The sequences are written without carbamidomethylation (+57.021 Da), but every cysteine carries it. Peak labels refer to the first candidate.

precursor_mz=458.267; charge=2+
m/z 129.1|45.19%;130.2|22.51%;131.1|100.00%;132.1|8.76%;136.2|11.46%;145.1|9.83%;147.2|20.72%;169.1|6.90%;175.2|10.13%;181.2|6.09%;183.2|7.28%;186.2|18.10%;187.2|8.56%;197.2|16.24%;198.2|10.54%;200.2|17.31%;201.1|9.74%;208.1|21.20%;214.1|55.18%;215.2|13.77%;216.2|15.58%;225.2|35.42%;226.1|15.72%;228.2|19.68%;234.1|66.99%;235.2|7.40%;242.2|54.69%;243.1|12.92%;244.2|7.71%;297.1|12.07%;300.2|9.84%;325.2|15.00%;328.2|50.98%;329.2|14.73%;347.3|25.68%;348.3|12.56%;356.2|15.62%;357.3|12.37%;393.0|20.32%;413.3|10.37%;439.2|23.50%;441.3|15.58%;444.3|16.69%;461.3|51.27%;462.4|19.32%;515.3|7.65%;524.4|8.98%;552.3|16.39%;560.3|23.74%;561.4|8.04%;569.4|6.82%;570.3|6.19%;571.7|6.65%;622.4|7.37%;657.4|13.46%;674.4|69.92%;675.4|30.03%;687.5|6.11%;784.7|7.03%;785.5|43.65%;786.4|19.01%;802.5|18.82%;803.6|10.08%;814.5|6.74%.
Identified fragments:
mz,ion
147.2,y1
234.1,y2
347.3,y3
461.3,y4
560.3,y5
674.4,y6
802.5,y7
242.2,b2
356.2,b3
569.4,b5
129.1,y1-18
444.3,y4-17
657.4,y6-17
785.5,y7-17
225.2,b2-17
552.3,b5-17
214.1,a2
328.2,a3
462.4,y4 13C
561.4,y5 13C
675.4,y6 13C
786.4,y7-17 13C
803.6,y7 13C
Sequence: LQNVNISK
Confidence in the match: 0.99
Other contenders: nothing close
Modifications: none; Matched intensity: 55%; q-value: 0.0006; Order not fixed by the main ion series: none

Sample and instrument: The sample was taken from Flavobacterium sp. 316. Conditions of this sample: strain: DSM2064 (UW101); treatment: phosphate deplete; dose: 50 µM KH2PO4; medium: Minimal A medium with glucose. Proteins were digested with trypsin. Mass spectrometer: Orbitrap Fusion ETD. The fragment scans are low resolution (about ±0.5 m/z).